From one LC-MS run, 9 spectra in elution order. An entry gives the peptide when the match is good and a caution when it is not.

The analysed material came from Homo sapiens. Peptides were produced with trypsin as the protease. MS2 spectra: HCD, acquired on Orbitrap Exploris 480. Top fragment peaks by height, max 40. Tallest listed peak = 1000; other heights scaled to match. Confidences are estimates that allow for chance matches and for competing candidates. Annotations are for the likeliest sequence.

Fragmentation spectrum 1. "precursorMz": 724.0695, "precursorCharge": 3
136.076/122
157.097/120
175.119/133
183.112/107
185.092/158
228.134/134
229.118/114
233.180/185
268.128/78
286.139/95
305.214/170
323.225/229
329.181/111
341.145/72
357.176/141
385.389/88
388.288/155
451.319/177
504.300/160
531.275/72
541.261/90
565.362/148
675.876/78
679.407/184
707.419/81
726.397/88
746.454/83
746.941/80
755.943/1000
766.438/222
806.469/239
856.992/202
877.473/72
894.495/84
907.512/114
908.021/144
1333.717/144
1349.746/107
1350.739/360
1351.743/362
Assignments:
451.319: y1
565.362: y2
679.407: y3
766.438: y4
894.495: y5
707.419: y7²⁺
755.943: y8²⁺
806.469: y9²⁺
856.992: y10²⁺
907.512: y11²⁺
228.134: b3
357.176: b4
877.473: y5-NH3
746.941: y8-H2O²⁺
541.261: b6-H2O
329.181: a4
157.097: internal GV
185.092: internal PS
229.118: internal VE
268.128: internal GVE-H2O
286.139: internal GVE
305.214: cleaved tag
908.021: y11²⁺+i
ID: AGVETTTPSK(+304.21)QSNNK(+304.21), probability 99%
Modifications: a TMTpro tag on K10 and a TMTpro tag on K15
Calculated monoisotopic mass: 2169.1887 Da
Cleavages seen: 11 of 14

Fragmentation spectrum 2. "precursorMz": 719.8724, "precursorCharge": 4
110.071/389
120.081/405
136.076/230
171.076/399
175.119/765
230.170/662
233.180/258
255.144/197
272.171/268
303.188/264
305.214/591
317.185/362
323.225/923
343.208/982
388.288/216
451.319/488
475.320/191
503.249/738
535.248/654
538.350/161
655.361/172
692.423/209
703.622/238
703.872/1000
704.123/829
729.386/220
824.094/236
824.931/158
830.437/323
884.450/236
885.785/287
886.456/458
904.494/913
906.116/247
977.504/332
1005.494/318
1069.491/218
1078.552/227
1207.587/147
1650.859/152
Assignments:
175.119: y1
272.171: y2
343.208: y3
729.386: y7
830.437: y8
977.504: y9
1078.552: y10
1207.587: y11
904.494: y14²⁺
317.185: b3²⁺
1069.491: b7
535.248: b7²⁺
255.144: y2-NH3
1005.494: b7-CH4SO
703.872: prec-CH4SO⁴⁺
120.081: immonium F
305.214: cleaved tag
704.123: prec-CH4SO⁴⁺+i
ID: (+304.21)-RGDM(+15.99)SSN(+0.98)PAK(+304.21)ETFTTGLDAPR, probability 95%
Modifications: a TMTpro tag on the N-terminus, oxidation on M4, deamidation on N7 and a TMTpro tag on K10
Calculated monoisotopic mass: 2875.4631 Da
Cleavages seen: 10 of 20
Protein's organism: Homo sapiens

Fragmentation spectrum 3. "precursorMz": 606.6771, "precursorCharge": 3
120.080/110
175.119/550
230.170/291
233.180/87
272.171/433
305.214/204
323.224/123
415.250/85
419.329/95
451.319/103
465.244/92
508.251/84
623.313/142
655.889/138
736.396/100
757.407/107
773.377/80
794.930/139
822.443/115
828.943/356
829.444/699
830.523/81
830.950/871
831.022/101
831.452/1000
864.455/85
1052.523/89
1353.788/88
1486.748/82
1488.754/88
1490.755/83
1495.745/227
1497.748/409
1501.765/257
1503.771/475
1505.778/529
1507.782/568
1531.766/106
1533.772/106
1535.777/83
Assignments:
175.119: y1
1353.788: y9
465.244: b1
623.313: b3
736.396: b4
864.455: b5
120.080: immonium F
305.214: cleaved tag
ID: (+304.21)-C(+57.02)ASLQK(+304.21)FGE(+14.02)R, probability 15%; or (+304.21)-C(+57.02)ASIQK(+304.21)FGE(+14.02)R, probability 15%
Leucine and isoleucine cannot be told apart here.

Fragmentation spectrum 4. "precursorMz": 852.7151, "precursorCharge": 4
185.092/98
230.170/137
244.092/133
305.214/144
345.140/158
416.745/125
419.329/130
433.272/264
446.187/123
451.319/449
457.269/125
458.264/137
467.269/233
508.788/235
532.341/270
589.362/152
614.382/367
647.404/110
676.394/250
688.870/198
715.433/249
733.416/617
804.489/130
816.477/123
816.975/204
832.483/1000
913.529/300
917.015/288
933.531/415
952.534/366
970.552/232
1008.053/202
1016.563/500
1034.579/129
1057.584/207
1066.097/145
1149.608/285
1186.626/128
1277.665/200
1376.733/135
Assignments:
451.319: y1
614.382: y2
715.433: y3
816.477: y4
913.529: y5
457.269: y5²⁺
970.552: y6
1057.584: y7
1186.626: y8
917.015: y11²⁺
952.534: y12²⁺
1016.563: y13²⁺
1066.097: y14²⁺
433.272: b1
532.341: b2
589.362: b3
676.394: b4
733.416: b5
832.483: b6
933.531: b7
1034.579: b8
1149.608: b9
1277.665: b10
1376.733: b11
1008.053: y13-NH3²⁺
804.489: a6
244.092: internal DQ
345.140: internal TDQ
446.187: internal TTDQ
647.404: internal E(+14.02)AK(+304.21)
305.214: cleaved tag
ID: (+304.21)-QVGSGVTTDQVQAE(+14.02)AK(+304.21)ESGPTTYK(+304.21), probability 60%; or (+304.21)-QVGSGVTTDQVQAEAK(+304.21)E(+14.02)SGPTTYK(+304.21), probability 25%
The peaks do not settle the modification site.

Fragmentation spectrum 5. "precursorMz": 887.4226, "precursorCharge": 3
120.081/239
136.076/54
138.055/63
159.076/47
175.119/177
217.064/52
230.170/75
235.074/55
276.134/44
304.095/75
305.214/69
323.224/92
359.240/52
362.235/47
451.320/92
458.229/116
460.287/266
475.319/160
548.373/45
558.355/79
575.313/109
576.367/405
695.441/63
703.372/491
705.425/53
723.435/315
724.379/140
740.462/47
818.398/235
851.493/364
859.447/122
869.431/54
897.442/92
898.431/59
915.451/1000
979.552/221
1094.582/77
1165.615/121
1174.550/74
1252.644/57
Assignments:
175.119: y1
359.240: y3
460.287: y4
575.313: y5
703.372: y6
818.398: y7
915.451: y8
458.229: y8²⁺
1174.550: y10
362.235: b1
475.319: b2
576.367: b3
723.435: b4
851.493: b5
979.552: b6
1094.582: b7
1165.615: b8
1252.644: b9
897.442: y8-H2O
898.431: y8-NH3
558.355: b3-H2O
705.425: b4-H2O
548.373: a3
695.441: a4
159.076: internal AS
217.064: internal SM(+15.99)-H2O
235.074: internal SM(+15.99)
276.134: internal FQ
120.081: immonium F
305.214: cleaved tag
ID: (+304.21)-GLTFQQN(+0.98)ASSM(+15.99)C(+57.02)VPDQDTAIR, probability 90%
Modifications: a TMTpro tag on the N-terminus, deamidation on N7, oxidation on M11 and carbamidomethylation on C12
Calculated monoisotopic mass: 2659.2543 Da
Cleavages seen: 17 of 20

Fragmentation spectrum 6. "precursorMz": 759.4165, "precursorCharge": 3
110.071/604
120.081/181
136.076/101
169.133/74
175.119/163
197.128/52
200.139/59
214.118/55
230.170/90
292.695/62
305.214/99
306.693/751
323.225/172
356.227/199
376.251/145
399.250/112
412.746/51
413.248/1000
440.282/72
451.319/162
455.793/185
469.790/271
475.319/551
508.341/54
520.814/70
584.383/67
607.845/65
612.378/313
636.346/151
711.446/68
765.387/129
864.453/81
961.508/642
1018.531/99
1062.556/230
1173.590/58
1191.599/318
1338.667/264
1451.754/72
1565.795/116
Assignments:
175.119: y1
636.346: y5
765.387: y6
864.453: y7
961.508: y8
1062.556: y9
1191.599: y10
1338.667: y11
1451.754: y12
1565.795: y13
376.251: b1
475.319: b2
612.378: b3
306.693: b3²⁺
711.446: b4
356.227: b4²⁺
413.248: b5²⁺
469.790: b6²⁺
607.845: b8²⁺
1173.590: y10-H2O
584.383: a3
169.133: internal PV-CO
197.128: internal PV
214.118: internal VN
110.071: immonium H
120.081: immonium F
136.076: immonium Y
305.214: cleaved tag
ID: (+304.21)-AVHVNLFETPVEAQYVR, probability 99%
Modifications: a TMTpro tag on the N-terminus
Calculated monoisotopic mass: 2275.2286 Da
Cleavages seen: 13 of 16
Protein's organism: Homo sapiens

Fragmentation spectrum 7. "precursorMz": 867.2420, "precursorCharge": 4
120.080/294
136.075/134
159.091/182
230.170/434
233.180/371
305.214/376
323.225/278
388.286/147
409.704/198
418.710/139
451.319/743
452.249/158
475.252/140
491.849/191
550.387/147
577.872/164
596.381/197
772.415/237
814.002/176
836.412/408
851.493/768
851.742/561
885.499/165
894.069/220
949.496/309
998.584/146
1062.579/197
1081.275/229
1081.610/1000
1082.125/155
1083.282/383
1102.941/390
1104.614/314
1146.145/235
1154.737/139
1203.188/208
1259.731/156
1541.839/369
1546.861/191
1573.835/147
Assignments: none made
ID: no peptide assigned

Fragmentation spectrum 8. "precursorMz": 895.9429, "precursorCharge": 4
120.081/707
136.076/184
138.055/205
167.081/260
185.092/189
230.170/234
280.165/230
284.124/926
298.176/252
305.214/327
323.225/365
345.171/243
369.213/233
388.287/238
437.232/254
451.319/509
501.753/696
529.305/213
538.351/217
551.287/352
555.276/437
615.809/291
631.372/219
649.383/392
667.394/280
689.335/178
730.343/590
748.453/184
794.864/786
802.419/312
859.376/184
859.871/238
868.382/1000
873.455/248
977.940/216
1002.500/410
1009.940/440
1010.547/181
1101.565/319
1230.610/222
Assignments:
451.319: y1
538.351: y2
649.383: y3
748.453: y4
1010.547: y6
529.305: b2
689.335: b3
345.171: b3²⁺
802.419: b4
873.455: b5
437.232: b5²⁺
1002.500: b6
501.753: b6²⁺
1101.565: b7
551.287: b7²⁺
1230.610: b8
615.809: b8²⁺
730.343: b10²⁺
794.864: b11²⁺
868.382: b12²⁺
1009.940: b15²⁺
631.372: y3-H2O
859.376: b12-H2O²⁺
859.871: b12-NH3²⁺
167.081: internal PS-H2O
185.092: internal PS
280.165: internal LPS-H2O
284.124: internal PAD
298.176: internal LPS
369.213: internal PSLA
555.276: internal PSLAAD
120.081: immonium F
305.214: cleaved tag
ID: (+304.21)-SHC(+57.02)IAEVENDEM(+15.99)PADLPSLAADFVE(-18.01)SK(+304.21), probability 85%
Modifications: a TMTpro tag on the N-terminus, carbamidomethylation on C3, oxidation on M12, dehydration on E25 and a TMTpro tag on K27
Calculated monoisotopic mass: 3579.7358 Da
Cleavages seen: 16 of 26
Protein's organism: Homo sapiens

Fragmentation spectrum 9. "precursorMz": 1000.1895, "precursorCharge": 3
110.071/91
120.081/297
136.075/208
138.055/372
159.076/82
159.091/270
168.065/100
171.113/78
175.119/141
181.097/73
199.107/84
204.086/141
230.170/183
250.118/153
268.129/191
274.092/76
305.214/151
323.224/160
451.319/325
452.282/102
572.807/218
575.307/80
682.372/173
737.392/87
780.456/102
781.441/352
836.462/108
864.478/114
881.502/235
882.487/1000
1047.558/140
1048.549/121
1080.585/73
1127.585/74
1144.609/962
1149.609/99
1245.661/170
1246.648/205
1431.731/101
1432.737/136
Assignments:
175.119: y1
737.392: y6
836.462: y7
1047.558: y9
1144.609: y10
572.807: y10²⁺
1245.661: y11
1431.731: y12
452.282: b1
682.372: b3
781.441: b4
882.487: b5
1080.585: b7
1127.585: y10-NH3
864.478: b5-H2O
1149.609: b8-H2O
159.076: internal SA
171.113: internal TP-CO
181.097: internal TP-H2O
199.107: internal TP
120.081: immonium F
136.075: immonium Y
159.091: immonium W
305.214: cleaved tag
1432.737: y12+i
ID: (+304.21)-FTQ(+0.98)VTPTSLSAQWTPPNVQLTGYR picked at isotope +1, probability 85%
Modifications: a TMTpro tag on the N-terminus and deamidation on Q3
Calculated monoisotopic mass: 2996.5568 Da
Cleavages seen: 12 of 23
Protein's organism: Homo sapiens